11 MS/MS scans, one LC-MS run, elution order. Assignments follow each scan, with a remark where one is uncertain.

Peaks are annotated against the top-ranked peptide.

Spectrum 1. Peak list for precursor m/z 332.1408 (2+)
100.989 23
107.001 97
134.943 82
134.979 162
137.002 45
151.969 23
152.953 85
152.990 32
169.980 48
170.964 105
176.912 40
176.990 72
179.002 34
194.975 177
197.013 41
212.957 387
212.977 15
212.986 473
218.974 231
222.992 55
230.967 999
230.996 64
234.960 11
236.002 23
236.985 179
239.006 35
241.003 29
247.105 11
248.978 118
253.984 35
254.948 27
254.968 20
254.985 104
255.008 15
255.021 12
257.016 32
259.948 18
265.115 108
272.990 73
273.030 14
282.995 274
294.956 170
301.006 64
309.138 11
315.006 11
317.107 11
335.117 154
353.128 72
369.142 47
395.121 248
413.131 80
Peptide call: not identified
Measured neutral mass: 662.267 Da

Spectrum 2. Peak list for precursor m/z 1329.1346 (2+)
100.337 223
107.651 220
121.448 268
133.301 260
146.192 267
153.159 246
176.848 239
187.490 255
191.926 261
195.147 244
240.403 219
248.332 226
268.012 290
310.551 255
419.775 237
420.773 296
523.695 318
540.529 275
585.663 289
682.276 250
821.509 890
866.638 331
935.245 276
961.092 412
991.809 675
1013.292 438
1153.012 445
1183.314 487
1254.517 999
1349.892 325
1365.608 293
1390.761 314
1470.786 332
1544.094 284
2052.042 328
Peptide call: unidentified
Measured neutral mass: 2656.255 Da

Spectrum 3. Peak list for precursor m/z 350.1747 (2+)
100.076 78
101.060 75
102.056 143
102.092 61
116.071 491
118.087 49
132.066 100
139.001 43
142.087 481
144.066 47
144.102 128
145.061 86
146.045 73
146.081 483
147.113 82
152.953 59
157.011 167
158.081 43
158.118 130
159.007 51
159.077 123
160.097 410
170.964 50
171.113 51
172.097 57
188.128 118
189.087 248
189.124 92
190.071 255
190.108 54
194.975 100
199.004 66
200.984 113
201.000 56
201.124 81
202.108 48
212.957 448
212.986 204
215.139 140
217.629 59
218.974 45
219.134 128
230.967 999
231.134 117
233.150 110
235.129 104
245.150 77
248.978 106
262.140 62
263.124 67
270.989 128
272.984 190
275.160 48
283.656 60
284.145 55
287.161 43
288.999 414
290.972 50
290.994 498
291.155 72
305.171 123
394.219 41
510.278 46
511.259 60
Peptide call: unknown
Measured neutral mass: 698.335 Da

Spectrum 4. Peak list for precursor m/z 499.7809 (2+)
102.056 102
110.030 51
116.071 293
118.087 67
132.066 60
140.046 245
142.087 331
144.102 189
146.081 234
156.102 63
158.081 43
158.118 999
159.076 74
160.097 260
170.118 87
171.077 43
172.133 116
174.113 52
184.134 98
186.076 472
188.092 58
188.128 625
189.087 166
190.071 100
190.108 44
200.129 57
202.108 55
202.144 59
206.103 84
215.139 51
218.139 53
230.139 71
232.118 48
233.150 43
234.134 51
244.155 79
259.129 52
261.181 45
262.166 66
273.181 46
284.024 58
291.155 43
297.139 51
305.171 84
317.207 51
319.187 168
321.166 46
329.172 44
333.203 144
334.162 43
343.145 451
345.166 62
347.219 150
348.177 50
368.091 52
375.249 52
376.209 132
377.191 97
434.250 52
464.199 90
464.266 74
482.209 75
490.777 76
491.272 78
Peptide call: unidentified
Measured neutral mass: 997.547 Da

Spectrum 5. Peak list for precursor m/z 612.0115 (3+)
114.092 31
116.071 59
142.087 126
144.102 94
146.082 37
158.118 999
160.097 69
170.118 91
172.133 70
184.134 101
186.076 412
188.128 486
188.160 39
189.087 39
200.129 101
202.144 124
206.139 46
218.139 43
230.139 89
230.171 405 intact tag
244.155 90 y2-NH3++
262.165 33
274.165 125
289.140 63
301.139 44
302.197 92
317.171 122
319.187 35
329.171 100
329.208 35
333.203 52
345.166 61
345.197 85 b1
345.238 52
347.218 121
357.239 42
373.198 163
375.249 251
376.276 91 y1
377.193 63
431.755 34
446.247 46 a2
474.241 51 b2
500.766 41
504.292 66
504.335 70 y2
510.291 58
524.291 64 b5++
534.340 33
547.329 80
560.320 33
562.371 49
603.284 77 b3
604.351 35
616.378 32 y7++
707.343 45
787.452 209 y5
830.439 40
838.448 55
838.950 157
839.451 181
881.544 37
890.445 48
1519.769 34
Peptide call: [TMT6plex]-DEESK[TMT6plex]PGEQK[TMT6plex]
Probability: 90%
Calculated mass: 1833.0088 Da | Mass error: +2.1 ppm | Measured neutral mass: 1833.013 Da

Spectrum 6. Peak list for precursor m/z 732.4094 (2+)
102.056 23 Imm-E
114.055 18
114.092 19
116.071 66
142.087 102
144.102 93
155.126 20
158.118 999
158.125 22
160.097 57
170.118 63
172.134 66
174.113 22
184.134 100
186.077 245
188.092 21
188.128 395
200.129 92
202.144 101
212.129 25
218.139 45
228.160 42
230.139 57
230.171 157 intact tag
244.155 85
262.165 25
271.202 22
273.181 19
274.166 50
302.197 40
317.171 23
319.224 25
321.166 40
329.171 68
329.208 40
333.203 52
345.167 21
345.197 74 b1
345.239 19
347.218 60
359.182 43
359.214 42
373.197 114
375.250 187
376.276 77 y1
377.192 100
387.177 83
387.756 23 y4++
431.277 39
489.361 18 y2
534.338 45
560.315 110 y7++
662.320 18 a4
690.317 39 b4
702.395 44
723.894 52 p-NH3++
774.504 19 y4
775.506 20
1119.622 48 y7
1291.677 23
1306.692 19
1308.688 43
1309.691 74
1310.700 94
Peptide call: [TMT6plex]-DSEEERIK[TMT6plex]
Probability: 90%
Calculated mass: 1462.8033 Da | Mass error: +0.6 ppm | Measured neutral mass: 1462.804 Da

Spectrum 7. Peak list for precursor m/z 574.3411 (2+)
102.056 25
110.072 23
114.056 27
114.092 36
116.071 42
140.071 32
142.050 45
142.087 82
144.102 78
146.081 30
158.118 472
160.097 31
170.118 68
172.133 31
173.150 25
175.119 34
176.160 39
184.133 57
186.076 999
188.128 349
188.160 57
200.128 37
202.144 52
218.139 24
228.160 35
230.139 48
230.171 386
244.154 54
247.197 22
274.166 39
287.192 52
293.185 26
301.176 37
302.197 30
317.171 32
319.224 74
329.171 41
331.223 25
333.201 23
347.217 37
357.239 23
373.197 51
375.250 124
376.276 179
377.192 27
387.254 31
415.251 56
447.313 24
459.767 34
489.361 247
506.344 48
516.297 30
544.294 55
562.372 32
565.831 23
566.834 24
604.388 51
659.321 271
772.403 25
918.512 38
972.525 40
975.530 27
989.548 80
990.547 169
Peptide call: no confident match
Measured neutral mass: 1146.668 Da

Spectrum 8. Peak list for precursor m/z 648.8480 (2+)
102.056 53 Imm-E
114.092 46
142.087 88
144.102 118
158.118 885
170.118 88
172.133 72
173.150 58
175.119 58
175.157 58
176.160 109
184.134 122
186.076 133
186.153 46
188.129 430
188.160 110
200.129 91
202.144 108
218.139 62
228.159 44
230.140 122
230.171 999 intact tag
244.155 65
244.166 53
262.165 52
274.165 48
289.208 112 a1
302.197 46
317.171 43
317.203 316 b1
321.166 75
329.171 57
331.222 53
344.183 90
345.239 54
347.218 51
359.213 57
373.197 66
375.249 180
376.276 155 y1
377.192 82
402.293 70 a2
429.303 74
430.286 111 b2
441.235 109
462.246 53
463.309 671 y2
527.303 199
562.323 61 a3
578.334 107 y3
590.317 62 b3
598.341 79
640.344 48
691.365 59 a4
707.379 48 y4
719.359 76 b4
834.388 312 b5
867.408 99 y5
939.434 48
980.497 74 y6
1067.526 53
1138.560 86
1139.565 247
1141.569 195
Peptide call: [TMT6plex]-SLC[Carbamidomethyl]EDSK[TMT6plex]
Probability: 99%
Calculated mass: 1295.6797 Da | Mass error: +1.3 ppm | Measured neutral mass: 1295.681 Da

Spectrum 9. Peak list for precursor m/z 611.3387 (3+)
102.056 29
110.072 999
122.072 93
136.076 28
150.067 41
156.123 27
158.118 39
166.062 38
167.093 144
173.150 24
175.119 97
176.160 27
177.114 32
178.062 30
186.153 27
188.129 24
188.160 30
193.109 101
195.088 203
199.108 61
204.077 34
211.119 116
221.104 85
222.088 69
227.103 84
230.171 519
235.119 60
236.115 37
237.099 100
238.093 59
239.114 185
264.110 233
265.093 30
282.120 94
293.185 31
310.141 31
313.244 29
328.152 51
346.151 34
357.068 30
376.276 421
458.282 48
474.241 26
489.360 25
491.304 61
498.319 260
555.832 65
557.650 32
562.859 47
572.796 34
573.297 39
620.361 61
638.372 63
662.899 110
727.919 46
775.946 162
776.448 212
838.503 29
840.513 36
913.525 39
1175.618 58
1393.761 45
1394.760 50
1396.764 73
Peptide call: unidentified
Measured neutral mass: 1830.994 Da

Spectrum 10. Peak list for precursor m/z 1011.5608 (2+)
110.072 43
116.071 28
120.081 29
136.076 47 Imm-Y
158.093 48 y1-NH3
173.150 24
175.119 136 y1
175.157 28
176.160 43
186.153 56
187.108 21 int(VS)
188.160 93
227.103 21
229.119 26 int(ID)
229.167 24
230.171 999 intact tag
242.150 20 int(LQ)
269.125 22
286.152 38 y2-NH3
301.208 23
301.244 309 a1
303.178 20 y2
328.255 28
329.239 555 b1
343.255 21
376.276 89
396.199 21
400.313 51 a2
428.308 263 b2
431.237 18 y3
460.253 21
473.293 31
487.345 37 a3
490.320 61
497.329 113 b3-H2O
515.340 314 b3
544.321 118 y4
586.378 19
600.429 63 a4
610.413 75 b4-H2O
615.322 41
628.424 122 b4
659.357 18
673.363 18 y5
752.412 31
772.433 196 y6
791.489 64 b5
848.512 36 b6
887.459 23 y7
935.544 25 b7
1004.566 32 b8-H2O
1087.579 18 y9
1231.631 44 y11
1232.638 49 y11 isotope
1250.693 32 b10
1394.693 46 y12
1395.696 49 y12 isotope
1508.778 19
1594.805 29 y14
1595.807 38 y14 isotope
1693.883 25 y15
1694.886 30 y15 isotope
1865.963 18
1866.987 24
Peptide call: [TMT6plex]-VVSIYGSSIDVELQQR
Probability: 99%
Calculated mass: 2021.0996 Da | Mass error: +3.7 ppm | Measured neutral mass: 2021.107 Da

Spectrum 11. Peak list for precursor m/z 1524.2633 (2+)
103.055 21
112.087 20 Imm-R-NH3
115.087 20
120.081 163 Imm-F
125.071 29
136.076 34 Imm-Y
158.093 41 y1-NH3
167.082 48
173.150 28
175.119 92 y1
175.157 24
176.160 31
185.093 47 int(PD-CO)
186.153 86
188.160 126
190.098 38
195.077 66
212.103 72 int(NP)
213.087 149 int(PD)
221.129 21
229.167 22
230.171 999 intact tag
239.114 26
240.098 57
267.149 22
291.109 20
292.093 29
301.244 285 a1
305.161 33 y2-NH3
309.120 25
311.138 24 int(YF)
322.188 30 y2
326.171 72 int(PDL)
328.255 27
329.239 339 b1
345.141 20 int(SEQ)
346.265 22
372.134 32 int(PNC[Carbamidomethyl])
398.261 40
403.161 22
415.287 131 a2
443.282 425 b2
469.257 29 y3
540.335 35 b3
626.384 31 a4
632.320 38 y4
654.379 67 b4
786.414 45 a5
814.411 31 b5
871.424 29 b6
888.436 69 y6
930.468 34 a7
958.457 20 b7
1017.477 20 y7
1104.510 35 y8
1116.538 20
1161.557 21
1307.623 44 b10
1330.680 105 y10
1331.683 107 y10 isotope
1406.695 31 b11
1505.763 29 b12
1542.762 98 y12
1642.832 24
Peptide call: [TMT6plex]-VNPNC[Carbamidomethyl]GSTTFVVPDLISEQQYFFR
Probability: 99%
Calculated mass: 3046.5061 Da | Mass error: +1.9 ppm | Measured neutral mass: 3046.512 Da

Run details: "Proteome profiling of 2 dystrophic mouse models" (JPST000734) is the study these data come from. Biological source: Mus musculus. Muscle cryosections lysed in SDS, filter-aided digestion with trypsin, TMT10plex labelling, IPG-IEF pH 3.7-4.9 peptide fractionation; nanoLC C18 with DMSO/formic acid gradient, Q Exactive data-dependent top-5 HCD. The sample: strain: C57BL/6 background; material: tibialis anterior muscle; health: mixed: healthy and Duchenne muscular dystrophy models; time: 16 weeks of age; multiplexed genotypes: wild type, mdx, mdx52 (3 mice each); fraction: IEF fraction 41. Digested with trypsin. Recorded with HCD fragmentation (instrument: Q Exactive).